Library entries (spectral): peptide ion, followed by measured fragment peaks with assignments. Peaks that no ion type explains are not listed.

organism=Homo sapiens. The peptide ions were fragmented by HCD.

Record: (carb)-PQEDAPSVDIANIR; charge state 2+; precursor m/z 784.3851
101.071 19 "immonium Q"
102.055 4 "immonium E"
113.071 18 "a1"
141.065 30 "b1"
141.102 9 "internal AP-CO"
158.092 27 "y1-NH3"
169.097 7 "internal AP"
175.118 22 "y1"
241.129 11 "a2"
252.095 7 "b2-NH3"
258.107 6 "internal QE"
269.124 51 "b2"
284.123 7 "internal DAP"
288.203 5 "y2"
373.133 10 "internal QED"
398.166 13 "b3"
399.186 4 "internal PSVD"
402.246 6 "y3"
473.282 10 "y4"
513.192 29 "b4"
586.366 26 "y5"
701.392 17 "y6"
800.456 5 "y7"
887.487 5 "y8"
967.519 4 "y9-NH3"
984.544 100 "y9"
1055.582 27 "y10"
1170.607 20 "y11"
1299.653 14 "y12"
Chance of being right: 99%

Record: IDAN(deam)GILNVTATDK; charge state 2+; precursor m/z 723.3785
129.101 13 "y1-H2O"
143.117 4 "internal GI-CO"
147.112 5 "y1"
159.076 5 "internal DA-CO"
171.111 4 "internal GI"
187.070 12 "internal DA"
201.122 33 "a2"
214.116 3 "internal NV"
228.134 3 "internal LN"
229.117 92 "b2"
244.091 11 "internal AN(deam)G"
262.138 6 "y2"
272.159 4 "a3"
284.197 3 "internal GIL"
286.137 10 "internal N(deam)GI"
300.153 12 "b3"
302.095 4 "internal DAN(deam)"
359.117 18 "internal DAN(deam)G"
363.184 18 "y3"
415.178 6 "b4"
434.223 19 "y4"
444.206 14 "a5"
454.190 4 "b5-H2O"
472.203 16 "b5"
517.262 4 "y5-H2O"
535.269 40 "y5"
557.290 11 "a6"
585.284 6 "b6"
634.336 13 "y6"
748.378 49 "y7"
861.463 100 "y8"
974.550 5 "y9"
1031.564 34 "y10"
1146.583 19 "y11"
1217.632 29 "y12"
1332.659 17 "y13"
Chance of being right: 99%

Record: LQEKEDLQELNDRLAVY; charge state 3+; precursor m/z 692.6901
101.071 6 "immonium Q"
102.055 14 "immonium E"
136.075 32 "immonium Y"
182.081 71 "y1"
242.149 32 "b2"
258.106 9 "internal QE"
258.145 8 "internal EK"
281.148 21 "y2"
371.196 7 "b3"
492.751 10 "b8++"
557.270 14 "b9++"
621.371 7 "y5"
628.331 7 "b5"
736.396 10 "y6"
743.358 20 "b6"
806.396 13 "b13++"
850.439 47 "y7"
856.439 19 "b7"
862.943 19 "b14++"
889.946 9 "b15-NH3++"
898.458 100 "b15++"
939.469 7 "b16-NH3++"
947.991 47 "b16++"
963.518 24 "y8"
984.485 14 "b8"
1092.560 31 "y9"
1113.539 14 "b9"
Chance of being right: 99%

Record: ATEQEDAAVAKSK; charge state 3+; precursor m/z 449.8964
101.070 11 "immonium Q"
102.055 40 "immonium E"
129.102 60 "y1-H2O"
130.086 9 "y1-NH3"
143.118 11 "internal AV-CO"
145.097 68 "a2"
147.112 11 "y1"
155.081 20 "b2-H2O"
171.112 11 "internal AV"
173.092 49 "b2"
200.139 15 "internal AK"
203.102 25 "internal TE-CO"
213.087 12 "internal TE-H2O"
231.096 17 "internal TE"
234.144 43 "y2"
240.097 36 "internal EQ-H2O"
258.107 23 "internal EQ"
266.675 12 "y5++"
284.124 17 "b3-H2O"
302.194 8 "y6++"
337.712 11 "y7++"
344.226 9 "y3-H2O"
362.239 26 "y3"
369.141 18 "internal EQE-H2O"
387.149 8 "internal EQE"
433.276 100 "y4"
459.746 15 "y9++"
514.772 46 "y10-H2O++"
515.265 49 "y10-NH3++"
523.775 15 "y10++"
532.344 69 "y5"
579.291 40 "y11-H2O++"
588.296 19 "y11++"
603.381 45 "y6"
638.817 10 "y12++"
674.418 31 "y7"
727.284 14 "b7-H2O"
789.442 35 "y8"
918.485 39 "y9"
Chance of being right: 99%

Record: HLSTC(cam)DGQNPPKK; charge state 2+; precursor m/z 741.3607
110.071 86 "immonium H"
129.102 26 "y1-H2O"
130.086 3 "y1-NH3"
147.113 9 "y1"
212.103 2 "internal NP"
223.155 82 "a2"
226.155 13 "internal PK"
251.150 100 "b2"
323.206 25 "internal PPK"
338.181 8 "b3"
372.261 12 "y3"
421.219 3 "b4-H2O"
451.303 4 "y4-H2O"
469.312 67 "y4"
583.346 4 "y5"
672.839 2 "y12++"
714.286 9 "b6"
732.357 8 "p-H2O++"
732.848 12 "p-NH3++"
768.431 10 "y7"
899.360 4 "b8"
996.380 3 "b9-NH3"
1013.410 20 "b9"
1043.489 4 "y9"
1144.525 3 "y10"
1213.541 3 "y11-H2O"
1214.542 4 "y11-NH3"
1231.572 48 "y11"
1344.637 10 "y12"
Chance of being right: 99%